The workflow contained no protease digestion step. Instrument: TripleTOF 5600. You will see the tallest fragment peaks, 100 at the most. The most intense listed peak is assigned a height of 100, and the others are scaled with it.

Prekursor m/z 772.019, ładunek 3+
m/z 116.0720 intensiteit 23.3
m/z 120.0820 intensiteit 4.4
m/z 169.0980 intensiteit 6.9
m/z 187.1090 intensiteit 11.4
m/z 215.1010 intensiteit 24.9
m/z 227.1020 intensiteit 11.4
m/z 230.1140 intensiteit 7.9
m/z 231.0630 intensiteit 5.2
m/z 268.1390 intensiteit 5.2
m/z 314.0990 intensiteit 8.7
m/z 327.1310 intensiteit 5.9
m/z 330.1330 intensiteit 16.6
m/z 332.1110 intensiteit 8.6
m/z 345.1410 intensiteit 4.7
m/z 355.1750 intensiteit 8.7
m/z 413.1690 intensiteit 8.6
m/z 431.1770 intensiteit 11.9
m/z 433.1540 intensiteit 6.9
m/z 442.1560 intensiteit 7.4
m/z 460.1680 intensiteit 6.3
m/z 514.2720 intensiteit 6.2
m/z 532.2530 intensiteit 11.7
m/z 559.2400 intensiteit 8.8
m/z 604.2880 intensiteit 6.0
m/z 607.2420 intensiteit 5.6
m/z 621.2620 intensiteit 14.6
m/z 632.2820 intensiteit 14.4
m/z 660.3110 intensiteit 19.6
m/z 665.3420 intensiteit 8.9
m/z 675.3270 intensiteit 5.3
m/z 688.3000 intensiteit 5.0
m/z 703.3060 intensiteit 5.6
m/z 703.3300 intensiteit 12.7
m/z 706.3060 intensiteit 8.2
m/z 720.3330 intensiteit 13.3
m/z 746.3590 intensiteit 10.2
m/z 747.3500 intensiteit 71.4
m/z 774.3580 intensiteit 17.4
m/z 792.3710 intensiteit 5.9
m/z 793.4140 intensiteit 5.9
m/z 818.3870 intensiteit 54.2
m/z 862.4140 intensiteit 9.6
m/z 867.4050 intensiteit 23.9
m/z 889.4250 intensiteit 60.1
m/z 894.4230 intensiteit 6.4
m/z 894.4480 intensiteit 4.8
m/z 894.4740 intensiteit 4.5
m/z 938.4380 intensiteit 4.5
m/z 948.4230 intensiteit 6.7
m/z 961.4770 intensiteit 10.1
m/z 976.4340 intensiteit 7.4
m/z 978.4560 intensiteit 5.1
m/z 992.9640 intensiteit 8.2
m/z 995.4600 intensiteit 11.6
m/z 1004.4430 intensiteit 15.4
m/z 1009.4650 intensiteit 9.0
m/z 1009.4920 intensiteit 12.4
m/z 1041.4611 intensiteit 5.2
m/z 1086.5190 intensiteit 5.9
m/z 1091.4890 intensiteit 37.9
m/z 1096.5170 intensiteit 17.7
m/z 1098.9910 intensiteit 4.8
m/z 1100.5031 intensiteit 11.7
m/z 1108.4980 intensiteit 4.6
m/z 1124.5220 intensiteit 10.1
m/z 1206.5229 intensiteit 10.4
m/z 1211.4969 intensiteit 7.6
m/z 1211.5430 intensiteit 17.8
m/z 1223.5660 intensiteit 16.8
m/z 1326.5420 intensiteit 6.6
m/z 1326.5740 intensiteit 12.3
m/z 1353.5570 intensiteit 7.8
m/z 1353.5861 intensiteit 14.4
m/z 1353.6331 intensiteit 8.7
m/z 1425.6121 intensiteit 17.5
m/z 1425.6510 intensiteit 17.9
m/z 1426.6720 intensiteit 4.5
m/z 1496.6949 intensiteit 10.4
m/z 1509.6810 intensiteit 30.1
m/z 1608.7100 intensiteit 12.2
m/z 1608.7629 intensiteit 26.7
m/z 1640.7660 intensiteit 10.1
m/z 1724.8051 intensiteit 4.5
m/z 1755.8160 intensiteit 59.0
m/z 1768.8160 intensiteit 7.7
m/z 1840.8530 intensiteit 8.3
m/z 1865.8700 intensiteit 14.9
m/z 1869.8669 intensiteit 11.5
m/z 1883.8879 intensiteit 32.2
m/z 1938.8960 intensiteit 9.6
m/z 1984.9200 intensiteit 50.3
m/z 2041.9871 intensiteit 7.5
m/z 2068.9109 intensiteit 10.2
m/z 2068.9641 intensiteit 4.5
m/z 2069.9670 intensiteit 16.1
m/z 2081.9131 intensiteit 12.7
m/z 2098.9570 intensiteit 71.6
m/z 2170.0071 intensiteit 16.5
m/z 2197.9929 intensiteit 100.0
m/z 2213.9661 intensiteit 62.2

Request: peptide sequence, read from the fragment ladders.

Given a precursor m/z of 772.019 and a charge of 3+, the neutral mass equals 2313.035 Da.

y series from the C-terminal end, starting value H2O + H+ (19.018):
y1 116.0720: +97.0542 = P
y ion 532.2530: +416.1810 = a gap, not read here
y ion 660.3110: +128.0580 = Q
y ion 747.3500: +87.0390 = S
y ion 818.3870: +71.0370 = A
y ion 889.4250: +71.0380 = A
y ion 1004.4430: +115.0180 = D
y ion 1091.4890: +87.0460 = S
y ion 1206.5229: +115.0339 = D
y ion 1353.5861: +147.0632 = F
y ion 1509.6810: +156.0949 = R
y ion 1608.7629: +99.0819 = V
y ion 1755.8160: +147.0531 = F
y ion 1883.8879: +128.0719 = Q
y ion 1984.9200: +101.0321 = T
From the end of the y ladder to the whole peptide (MH+): 329.12 = a gap, not read here

Stepping through the b ions from the N-terminus, beginning from a proton (1.007):
b2 215.1010: +214.0937 = a gap, perhaps D + V
b3 330.1330: +115.0320 = D
b4 431.1770: +101.0440 = T
b5 559.2400: +128.0630 = Q
b6 706.3060: +147.0660 = F
b8 961.4770: +255.1710 = a gap, perhaps R + V
b10 1223.5660: +262.0890 = a gap, perhaps D + F, or M + M
b12 1425.6121: +202.0461 = a gap, perhaps D + S
b ion 1938.8960: +513.2839 = a gap, not read here
Gap from the last b ion to MH+ - H2O: 357.14 = a gap, not read here

Given the precursor mass, the b ion at 1938.8960 and the y ion at 532.2530 break bonds that are 156.10 apart: R
Given the precursor mass, the b ion at 1938.8960 and the y ion at 116.0720 break bonds that are 260.08 apart: a gap, perhaps E + M

Sequence with mass gaps: <214.0937>DTQFVRFDSDAASQR<260.08>P.

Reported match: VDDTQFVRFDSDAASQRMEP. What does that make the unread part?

- VD: calculated 214.095, observed 214.0937
- ME: calculated 260.083, observed 260.08
The peptide's calculated mass is 2313.033 Da.

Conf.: 99%
Marked peaks:
| m/z | ion |
|---|---|
| 116.0720 | y1 |
| 532.2530 | y4 |
| 660.3110 | y5 |
| 747.3500 | y6 |
| 818.3870 | y7 |
| 889.4250 | y8 |
| 1004.4430 | y9 |
| 1091.4890 | y10 |
| 1206.5229 | y11 |
| 1353.5861 | y12 |
| 1509.6810 | y13 |
| 1608.7629 | y14 |
| 1755.8160 | y15 |
| 1883.8879 | y16 |
| 1984.9200 | y17 |
| 992.9640 | y17++ |
| 215.1010 | b2 |
| 330.1330 | b3 |
| 431.1770 | b4 |
| 559.2400 | b5 |
| 706.3060 | b6 |
| 961.4770 | b8 |
| 1223.5660 | b10 |
| 1425.6121 | b12 |
| 1496.6949 | b13 |
| 1938.8960 | b17 |
| 2069.9670 | b18 |
| 227.1020 | y2-H2O |
| 1865.8700 | y16-H2O |
| 2081.9131 | y18-H2O |
| 1041.4611 | y18-H2O++ |
| 1098.9910 | y19-H2O++ |
| 413.1690 | b4-H2O |
| 688.3000 | b6-H2O |
| 187.1090 | a2 |
| 230.1140 | int(TQ) |
| 231.0630 | int(DD) |
| 314.0990 | int(DDT-H2O) |
| 327.1310 | int(DTQ-H2O) |
| 332.1110 | int(DDT) |
| 345.1410 | int(DTQ) |
| 460.1680 | int(DDTQ) |
| 120.0820 | immonium F |